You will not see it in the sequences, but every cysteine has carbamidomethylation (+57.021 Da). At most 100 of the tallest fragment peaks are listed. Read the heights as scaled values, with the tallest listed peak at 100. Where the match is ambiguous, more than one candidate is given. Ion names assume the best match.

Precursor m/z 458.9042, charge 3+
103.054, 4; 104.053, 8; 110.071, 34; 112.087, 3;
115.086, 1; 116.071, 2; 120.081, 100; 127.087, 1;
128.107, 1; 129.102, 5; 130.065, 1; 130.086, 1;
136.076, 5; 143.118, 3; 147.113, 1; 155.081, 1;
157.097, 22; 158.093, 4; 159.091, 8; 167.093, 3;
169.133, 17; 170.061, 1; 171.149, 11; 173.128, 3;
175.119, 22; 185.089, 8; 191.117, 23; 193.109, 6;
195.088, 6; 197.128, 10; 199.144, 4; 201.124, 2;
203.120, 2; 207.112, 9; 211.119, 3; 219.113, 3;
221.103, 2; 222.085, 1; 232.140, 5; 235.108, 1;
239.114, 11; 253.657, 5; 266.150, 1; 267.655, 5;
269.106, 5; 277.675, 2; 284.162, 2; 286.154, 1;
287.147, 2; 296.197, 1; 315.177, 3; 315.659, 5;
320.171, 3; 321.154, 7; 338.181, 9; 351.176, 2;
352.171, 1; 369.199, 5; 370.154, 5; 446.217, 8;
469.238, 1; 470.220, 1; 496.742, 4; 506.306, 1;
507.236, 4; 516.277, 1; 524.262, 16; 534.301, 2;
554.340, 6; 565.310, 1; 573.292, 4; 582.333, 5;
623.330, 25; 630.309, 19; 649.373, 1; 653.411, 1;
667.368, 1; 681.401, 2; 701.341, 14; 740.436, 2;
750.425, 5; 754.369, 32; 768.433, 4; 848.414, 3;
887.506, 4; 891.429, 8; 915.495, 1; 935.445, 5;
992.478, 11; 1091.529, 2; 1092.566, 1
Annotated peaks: y1+ 175.119; y2+ 338.181; y3+ 524.262; y4+ 623.330; y5+ 754.369; y6+ 891.429; y6++ 446.217; y7+ 992.478; y7++ 496.742; y8+ 1091.529; b2+ 185.089; b3+ 284.162; y1-NH3+ 158.093; y2-H2O+ 320.171; y2-NH3+ 321.154; y3-NH3+ 507.236; b3-H2O+ 266.150; a2+ 157.097; int PVV 296.197; int THM 370.154; int PVVTH 534.301; immonium M 104.053; immonium H 110.071; immonium R-NH3 112.087; immonium Y 136.076; immonium W 159.091
Match: SPVVTHMVWYR - 99%
Elemental formula: C64H95N17O15S
Error: -0.5 ppm
Order not fixed by the main ion series: S1-P2

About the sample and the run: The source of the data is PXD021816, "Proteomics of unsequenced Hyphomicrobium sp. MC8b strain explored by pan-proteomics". Material from Hyphomicrobium sp. MC8b was analysed. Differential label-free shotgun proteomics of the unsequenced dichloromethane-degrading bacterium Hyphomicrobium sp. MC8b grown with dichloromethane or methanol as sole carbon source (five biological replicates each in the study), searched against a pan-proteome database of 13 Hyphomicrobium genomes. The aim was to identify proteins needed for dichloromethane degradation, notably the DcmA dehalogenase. Recorded for this sample: strain: MC8b; material: cells; medium: mineral minimal medium; time: exponential phase; genome: PRJEB40967. The peptides result from digestion with trypsin. The instrument in this experiment was Q Exactive HF.